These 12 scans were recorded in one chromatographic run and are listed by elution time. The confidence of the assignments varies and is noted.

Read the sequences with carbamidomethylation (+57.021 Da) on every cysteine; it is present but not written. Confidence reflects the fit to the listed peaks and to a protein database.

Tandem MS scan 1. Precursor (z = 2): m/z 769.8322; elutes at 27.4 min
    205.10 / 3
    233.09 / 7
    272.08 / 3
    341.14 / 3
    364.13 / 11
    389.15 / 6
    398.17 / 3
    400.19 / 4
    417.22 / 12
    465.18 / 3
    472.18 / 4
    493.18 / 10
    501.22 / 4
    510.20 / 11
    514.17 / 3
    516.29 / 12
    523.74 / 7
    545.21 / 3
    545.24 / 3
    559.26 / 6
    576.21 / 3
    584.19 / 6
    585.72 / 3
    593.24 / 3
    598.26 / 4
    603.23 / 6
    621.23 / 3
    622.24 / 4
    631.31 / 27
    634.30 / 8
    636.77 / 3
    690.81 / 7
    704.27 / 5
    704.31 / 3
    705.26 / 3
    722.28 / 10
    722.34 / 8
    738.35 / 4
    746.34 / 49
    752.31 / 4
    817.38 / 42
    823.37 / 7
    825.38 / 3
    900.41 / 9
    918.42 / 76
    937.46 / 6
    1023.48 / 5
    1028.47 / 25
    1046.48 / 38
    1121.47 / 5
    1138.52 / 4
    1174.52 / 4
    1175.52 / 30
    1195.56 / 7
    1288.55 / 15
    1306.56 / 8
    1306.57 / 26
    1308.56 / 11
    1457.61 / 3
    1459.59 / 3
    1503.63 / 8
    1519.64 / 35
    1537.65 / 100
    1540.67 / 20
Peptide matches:
1. TMMEQTADDVQNR [high]
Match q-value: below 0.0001 | Protein match: Apolipoprotein Eb (LOC115176693, A0A674DAN4) | Measured neutral mass: 1537.650 Da
Annotated peaks:
918.42	y8
746.34	y6
817.38	y7
1046.48	y9
1175.52	y10
631.31	y5
1306.57	y11
1028.47	y9-H2O
1288.55	y11-H2O
516.29	y4
417.22	y3
364.13	b3
493.18	b4
722.28	b6
900.41	y8-H2O
523.74	y9^2+
233.09	b2
603.23	b5-H2O
389.15	int. MEQ
704.27	b6-H2O
400.19	y3-NH3
593.24	a5
621.23	b5
705.26	b6-NH3
465.18	a4
205.10	a2

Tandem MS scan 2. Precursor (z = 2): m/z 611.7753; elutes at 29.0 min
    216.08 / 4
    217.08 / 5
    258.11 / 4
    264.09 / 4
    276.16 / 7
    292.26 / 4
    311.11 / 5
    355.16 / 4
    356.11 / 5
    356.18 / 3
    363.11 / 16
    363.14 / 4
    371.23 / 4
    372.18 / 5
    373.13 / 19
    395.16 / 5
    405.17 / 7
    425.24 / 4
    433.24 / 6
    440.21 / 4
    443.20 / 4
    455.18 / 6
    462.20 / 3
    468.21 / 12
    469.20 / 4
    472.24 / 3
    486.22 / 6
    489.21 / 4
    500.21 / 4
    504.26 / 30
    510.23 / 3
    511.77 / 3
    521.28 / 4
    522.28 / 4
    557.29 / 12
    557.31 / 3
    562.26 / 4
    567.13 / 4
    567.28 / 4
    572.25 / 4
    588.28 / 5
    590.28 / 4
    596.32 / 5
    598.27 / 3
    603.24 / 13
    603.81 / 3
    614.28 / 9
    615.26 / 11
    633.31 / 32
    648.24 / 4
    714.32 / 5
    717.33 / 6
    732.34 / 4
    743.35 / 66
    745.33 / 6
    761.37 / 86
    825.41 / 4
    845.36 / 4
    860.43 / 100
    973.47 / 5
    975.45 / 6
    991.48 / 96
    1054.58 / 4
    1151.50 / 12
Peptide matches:
1. ACMVQEDLEK [high]
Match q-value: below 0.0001 | Measured neutral mass: 1221.536 Da
Annotated peaks:
860.43	y7
991.48	y8
761.37	y6
743.35	y6-H2O
633.31	y5
504.26	y4
373.13	int. QED
363.11	b3
1151.50	y9
276.16	y2
486.22	int. QEDL
372.18	y6-H2O^2+
973.47	y8-H2O
258.11	int. QE
371.23	y3-H2O

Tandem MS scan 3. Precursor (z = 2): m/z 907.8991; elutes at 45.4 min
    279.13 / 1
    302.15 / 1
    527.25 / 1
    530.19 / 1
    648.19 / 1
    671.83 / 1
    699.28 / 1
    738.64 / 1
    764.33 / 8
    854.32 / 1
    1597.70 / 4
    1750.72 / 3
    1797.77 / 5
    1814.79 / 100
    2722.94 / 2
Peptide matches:
1. RPWMQYSGEFDENR [low]
Measured neutral mass: 1813.784 Da
Annotated peaks:
1814.79	parent

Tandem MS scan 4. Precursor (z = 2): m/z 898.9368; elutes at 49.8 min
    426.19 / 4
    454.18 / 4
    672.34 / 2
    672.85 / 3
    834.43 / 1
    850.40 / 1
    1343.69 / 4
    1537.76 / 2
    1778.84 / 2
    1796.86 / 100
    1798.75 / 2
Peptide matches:
1. VCGHPPVTDGMDTLGLK [low]
Measured neutral mass: 1795.859 Da
Annotated peaks:
1796.86	parent
1343.69	y13
454.18	b4
426.19	a4
672.85	y13^2+ isotope
672.34	y13^2+
1537.76	y15
834.43	y8

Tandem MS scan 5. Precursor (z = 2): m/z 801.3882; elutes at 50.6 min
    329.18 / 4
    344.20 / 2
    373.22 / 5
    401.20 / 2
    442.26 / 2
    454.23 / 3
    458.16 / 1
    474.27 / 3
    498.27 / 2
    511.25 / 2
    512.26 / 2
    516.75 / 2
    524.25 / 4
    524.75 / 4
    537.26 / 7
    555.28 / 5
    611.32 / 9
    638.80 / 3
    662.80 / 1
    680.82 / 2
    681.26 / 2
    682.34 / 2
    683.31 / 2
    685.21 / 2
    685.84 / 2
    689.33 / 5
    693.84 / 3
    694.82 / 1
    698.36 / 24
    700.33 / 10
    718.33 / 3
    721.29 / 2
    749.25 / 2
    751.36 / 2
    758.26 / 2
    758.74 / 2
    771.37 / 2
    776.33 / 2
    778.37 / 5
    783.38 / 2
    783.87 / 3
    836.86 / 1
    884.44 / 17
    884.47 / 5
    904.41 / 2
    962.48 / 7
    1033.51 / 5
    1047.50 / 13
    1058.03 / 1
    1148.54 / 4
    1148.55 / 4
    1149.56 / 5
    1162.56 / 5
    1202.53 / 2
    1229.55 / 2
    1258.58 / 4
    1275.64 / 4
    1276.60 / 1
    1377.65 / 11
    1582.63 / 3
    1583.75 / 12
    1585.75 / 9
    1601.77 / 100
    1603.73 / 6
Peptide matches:
1. [Gln->pyro-Glu]-QITQTYWSHTPTR [high]
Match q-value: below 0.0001 | Measured neutral mass: 1600.762 Da
Annotated peaks:
1601.77	parent
698.36	y6
884.44	y7
1047.50	y8
1377.65	y11
700.33	b6-H2O
611.32	y5
537.26	b5-H2O
373.22	y3
689.33	y11^2+
1149.56	y9 isotope
555.28	b5
1148.54	y9
1258.58	y10-H2O
524.25	y8^2+
454.23	b4
474.27	y4
638.80	y10^2+
718.33	b6
1229.55	b10
904.41	b7
1276.60	y10

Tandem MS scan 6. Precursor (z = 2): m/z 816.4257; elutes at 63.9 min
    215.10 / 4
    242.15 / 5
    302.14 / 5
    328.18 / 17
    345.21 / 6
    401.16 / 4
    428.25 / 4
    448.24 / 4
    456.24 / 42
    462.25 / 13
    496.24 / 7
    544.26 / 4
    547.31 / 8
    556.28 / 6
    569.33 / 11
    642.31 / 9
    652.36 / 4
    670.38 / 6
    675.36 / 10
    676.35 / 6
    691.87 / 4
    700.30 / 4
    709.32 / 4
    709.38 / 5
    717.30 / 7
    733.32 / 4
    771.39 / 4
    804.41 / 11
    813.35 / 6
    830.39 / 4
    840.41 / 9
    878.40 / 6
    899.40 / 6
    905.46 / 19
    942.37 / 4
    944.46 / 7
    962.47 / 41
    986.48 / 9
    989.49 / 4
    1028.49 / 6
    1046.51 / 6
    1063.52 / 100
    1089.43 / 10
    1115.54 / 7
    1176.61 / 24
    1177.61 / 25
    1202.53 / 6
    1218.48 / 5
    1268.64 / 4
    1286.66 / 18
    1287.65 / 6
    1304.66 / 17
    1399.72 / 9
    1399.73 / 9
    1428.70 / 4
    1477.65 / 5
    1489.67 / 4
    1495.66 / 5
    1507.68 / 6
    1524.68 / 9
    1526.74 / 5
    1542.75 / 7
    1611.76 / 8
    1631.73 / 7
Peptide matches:
1. DVLQITGTENVDISK [high]
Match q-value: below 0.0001 | Protein match: Complement factor H like 1 (LOC115158772, A0A674A4Z6) | Measured neutral mass: 1630.837 Da
Annotated peaks:
1063.52	y10
456.24	b4
962.47	y9
1177.61	y11 isotope
1176.61	y11
905.46	y8
1286.66	y12-H2O
1304.66	y12
328.18	b3
462.25	y4
569.33	b5
804.41	y7
675.36	y6
1399.73	y13-H2O
944.46	y9-H2O
670.38	b6
1287.65	y12-NH3
709.38	y13^2+
215.10	b2
652.36	b6-H2O
428.25	a4

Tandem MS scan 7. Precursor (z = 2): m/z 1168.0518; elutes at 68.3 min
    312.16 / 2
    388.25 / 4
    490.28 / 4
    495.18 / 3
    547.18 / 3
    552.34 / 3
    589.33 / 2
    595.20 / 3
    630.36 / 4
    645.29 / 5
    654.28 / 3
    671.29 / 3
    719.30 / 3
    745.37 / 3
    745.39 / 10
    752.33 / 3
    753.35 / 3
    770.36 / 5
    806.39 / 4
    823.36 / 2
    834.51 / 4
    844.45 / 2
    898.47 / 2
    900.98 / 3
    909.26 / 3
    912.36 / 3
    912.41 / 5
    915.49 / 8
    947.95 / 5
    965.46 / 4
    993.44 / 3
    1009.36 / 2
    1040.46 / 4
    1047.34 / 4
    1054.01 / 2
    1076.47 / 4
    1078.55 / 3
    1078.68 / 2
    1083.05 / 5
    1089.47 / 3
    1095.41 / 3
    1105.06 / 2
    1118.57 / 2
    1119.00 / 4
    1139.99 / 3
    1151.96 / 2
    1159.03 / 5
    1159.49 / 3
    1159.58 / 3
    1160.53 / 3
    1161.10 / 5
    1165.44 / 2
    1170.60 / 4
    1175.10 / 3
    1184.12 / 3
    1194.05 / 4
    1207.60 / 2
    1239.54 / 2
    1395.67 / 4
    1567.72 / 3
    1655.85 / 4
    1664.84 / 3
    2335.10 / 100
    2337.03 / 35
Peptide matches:
1. YFMTQVEETQYAVDQNQLK [fairly high]
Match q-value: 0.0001 | Measured neutral mass: 2334.089 Da
Annotated peaks:
2335.10	parent
745.39	y6
915.49	y8
770.36	b6
1159.03	parent-H2O^2+
630.36	y5
388.25	y3
671.29	b5
1078.55	y9
844.45	y7
1239.54	b10-H2O
898.47	y8-NH3

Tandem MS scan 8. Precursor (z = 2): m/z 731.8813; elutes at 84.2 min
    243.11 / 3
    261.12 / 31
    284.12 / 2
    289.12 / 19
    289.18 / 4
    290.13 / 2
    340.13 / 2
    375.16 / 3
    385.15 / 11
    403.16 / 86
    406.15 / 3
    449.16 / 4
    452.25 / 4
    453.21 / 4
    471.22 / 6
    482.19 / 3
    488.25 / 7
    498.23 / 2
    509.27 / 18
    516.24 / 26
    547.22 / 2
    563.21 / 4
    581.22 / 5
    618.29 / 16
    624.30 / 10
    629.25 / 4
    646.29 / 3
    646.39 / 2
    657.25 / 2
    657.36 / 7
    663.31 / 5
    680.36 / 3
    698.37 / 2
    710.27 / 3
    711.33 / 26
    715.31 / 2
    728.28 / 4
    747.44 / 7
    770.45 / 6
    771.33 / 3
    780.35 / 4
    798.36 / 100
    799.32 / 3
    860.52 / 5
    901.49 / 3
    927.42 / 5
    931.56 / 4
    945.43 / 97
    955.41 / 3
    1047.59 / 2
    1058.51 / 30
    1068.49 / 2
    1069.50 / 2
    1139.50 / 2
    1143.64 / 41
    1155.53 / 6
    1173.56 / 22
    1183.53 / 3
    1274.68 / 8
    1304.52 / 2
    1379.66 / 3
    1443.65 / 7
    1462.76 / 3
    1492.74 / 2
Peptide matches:
1. STMPDAITSILWK [fairly high]
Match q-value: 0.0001 | Protein match: Uncharacterized LOC115179321 (LOC115179321, A0A674BDS6) | Measured neutral mass: 1461.748 Da
Annotated peaks:
1143.64	y10
1274.68	y11
747.44	y6
860.52	y7
931.56	y8
1462.76	parent
646.39	y5

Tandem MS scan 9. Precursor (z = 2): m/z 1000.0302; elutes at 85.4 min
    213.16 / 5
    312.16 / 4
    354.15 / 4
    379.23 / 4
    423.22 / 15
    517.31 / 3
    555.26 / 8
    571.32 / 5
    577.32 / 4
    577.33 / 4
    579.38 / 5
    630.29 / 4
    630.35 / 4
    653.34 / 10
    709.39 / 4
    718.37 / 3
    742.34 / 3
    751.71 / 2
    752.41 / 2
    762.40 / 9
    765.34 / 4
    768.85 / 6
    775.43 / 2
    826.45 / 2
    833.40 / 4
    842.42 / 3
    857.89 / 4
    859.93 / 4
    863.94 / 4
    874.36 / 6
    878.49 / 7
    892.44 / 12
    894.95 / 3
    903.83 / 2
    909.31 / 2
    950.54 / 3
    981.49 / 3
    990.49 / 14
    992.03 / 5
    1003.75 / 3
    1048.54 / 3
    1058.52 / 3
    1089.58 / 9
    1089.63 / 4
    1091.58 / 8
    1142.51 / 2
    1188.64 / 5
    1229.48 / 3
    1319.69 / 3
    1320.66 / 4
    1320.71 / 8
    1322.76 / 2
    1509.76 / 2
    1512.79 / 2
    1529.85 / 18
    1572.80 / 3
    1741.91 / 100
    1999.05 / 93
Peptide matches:
1. ASVPDPLMVVVEGQSTTLR [fairly high]
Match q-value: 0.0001 | Measured neutral mass: 1998.046 Da
Annotated peaks:
1741.91	y16
1999.05	parent
1529.85	y14
423.22	int. PDPL
892.44	b9-H2O
762.40	y7
1089.58	y10
1188.64	y11
312.16	int. VPD
577.33	y5
1319.69	y12
1512.79	y14-NH3
1509.76	b15

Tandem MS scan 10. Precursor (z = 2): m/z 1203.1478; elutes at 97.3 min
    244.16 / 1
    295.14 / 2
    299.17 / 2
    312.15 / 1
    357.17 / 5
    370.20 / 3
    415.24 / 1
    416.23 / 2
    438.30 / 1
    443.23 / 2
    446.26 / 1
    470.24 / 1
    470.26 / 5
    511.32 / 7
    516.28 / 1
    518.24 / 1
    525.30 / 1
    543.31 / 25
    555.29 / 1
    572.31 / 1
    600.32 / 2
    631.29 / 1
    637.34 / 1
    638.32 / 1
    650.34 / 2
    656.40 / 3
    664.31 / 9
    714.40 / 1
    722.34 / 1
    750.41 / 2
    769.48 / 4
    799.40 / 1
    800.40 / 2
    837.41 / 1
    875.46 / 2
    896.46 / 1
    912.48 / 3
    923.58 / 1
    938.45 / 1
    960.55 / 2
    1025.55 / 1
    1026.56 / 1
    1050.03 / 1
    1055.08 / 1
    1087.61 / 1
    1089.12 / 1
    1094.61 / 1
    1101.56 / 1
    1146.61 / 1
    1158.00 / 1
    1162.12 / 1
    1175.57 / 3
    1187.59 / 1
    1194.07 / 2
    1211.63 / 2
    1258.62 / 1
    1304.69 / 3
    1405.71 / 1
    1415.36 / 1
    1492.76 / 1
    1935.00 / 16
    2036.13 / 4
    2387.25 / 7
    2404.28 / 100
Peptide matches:
1. AQVAM[Oxidation]FPLSGASSLFILLPPTTK [low]
2. AQVAM[Oxidation]FPLSGASSLFLLLPPTTK [low]
Measured neutral mass: 2404.281 Da
Annotated peaks (top candidate):
543.31	y5
664.31	b6
2036.13	y19
769.48	y7
656.40	y6
370.20	b4
299.17	b3
446.26	y4
714.40	y14-NH3^2+
1094.61	y21-H2O^2+
525.30	y5-H2O

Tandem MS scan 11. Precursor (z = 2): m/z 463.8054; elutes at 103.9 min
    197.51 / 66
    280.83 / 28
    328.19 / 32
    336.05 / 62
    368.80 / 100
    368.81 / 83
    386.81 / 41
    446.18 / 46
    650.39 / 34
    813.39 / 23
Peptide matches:
1. VIDPKKVK [low]
Measured neutral mass: 925.596 Da
Annotated peaks:
328.19	b3

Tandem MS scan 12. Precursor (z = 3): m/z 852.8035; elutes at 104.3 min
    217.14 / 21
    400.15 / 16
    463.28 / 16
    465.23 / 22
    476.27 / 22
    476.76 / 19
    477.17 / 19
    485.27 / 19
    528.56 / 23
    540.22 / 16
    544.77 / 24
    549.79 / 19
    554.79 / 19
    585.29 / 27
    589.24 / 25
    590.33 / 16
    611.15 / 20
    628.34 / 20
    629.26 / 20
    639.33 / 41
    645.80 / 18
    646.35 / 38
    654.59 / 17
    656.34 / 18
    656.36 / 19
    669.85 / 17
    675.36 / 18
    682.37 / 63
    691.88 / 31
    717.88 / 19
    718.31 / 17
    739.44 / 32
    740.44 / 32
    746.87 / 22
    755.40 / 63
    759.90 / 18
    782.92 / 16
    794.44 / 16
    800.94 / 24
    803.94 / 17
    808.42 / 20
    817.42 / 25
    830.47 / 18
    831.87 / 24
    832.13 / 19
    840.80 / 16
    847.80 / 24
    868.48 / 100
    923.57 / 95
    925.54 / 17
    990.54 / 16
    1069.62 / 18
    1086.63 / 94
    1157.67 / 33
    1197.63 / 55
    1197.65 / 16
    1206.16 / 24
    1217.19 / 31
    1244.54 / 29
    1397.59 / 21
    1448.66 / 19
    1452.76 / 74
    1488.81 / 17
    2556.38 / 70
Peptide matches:
1. RVPTTEAITVETTAYALLTAVAHK [fairly high]
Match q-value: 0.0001 | Protein match: Complement C4B (Chido/Rodgers blood group) (c4b, A0A674E8Q3) | Measured neutral mass: 2555.389 Da
Annotated peaks:
868.48	b8
923.57	y9
1086.63	y10
1452.76	b14-H2O
2556.38	parent
755.40	b7
1157.67	y11
739.44	y7
817.42	b15^2+
476.27	b9-H2O^2+
808.42	b15-H2O^2+
476.76	b9-NH3^2+
485.27	b9^2+
1069.62	y10-NH3
1488.81	y14
1197.65	b11
590.33	b11-H2O^2+
794.44	y15^2+

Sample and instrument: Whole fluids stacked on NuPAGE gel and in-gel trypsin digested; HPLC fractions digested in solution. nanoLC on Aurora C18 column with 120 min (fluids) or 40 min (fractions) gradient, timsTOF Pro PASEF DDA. Proteolytic enzyme: trypsin. What were the spectra measured on? timsTOF Pro.